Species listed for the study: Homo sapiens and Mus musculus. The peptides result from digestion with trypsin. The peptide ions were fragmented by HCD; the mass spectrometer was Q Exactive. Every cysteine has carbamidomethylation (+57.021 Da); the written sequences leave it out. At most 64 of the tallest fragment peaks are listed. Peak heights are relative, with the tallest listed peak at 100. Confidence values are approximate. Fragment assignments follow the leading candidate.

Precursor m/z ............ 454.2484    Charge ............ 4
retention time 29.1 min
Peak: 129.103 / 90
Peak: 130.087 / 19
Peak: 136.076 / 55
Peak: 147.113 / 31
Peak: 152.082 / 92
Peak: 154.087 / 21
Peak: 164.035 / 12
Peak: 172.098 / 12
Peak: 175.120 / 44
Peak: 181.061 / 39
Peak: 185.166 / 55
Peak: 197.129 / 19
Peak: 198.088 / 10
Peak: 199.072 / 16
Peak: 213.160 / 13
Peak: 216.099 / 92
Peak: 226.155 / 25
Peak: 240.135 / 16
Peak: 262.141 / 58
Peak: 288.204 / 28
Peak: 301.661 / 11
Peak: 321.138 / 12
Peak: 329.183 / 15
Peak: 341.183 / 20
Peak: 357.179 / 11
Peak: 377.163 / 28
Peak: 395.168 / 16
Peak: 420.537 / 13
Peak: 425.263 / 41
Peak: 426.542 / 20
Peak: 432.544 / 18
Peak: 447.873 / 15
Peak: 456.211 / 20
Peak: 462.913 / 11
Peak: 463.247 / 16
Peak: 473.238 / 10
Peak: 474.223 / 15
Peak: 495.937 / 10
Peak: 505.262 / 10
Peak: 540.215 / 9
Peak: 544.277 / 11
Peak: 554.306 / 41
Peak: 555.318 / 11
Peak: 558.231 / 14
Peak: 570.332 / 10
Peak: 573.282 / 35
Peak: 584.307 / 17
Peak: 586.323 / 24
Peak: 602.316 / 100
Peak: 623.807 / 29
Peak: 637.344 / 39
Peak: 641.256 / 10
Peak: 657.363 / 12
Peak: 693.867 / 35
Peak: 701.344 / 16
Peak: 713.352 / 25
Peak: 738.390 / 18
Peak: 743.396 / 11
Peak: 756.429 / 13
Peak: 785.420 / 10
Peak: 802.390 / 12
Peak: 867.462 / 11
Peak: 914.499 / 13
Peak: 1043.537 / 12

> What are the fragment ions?
y1-H2O: 129.103
y1-NH3: 130.087
y1: 147.113
b2-H2O: 198.088
b2-NH3: 199.072
b2: 216.099
y2: 262.141
y5²⁺: 301.661
b3: 329.183
PKD internal: 341.183
y6-NH3²⁺: 357.179
PKDD internal: 456.211
y12³⁺: 462.913
y12³⁺ 13C: 463.247
SQKE internal: 473.238
y13³⁺: 495.937
y4: 505.262
y5-H2O: 584.307
y10²⁺: 586.323
y5: 602.316
y12²⁺: 693.867
y6-NH3: 713.352
y13²⁺: 743.396
y8: 914.499
y9: 1043.537

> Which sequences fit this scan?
{"SQLVSQKEAIQPKDDK": 0.99}

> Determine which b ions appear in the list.
b2 and b3.

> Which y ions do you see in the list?
y1, y2, y4, y5, y8, y9, y10, y12 and y13.

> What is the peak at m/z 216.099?
mz=216.099; ion=b2; description=the first 2 residues (SQ), charge 1+

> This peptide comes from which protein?
Unconventional myosin-Va (MYO5A, Q9Y4I1, Homo sapiens), residues 1271 to 1286 (other genes whose proteins hold it: 1).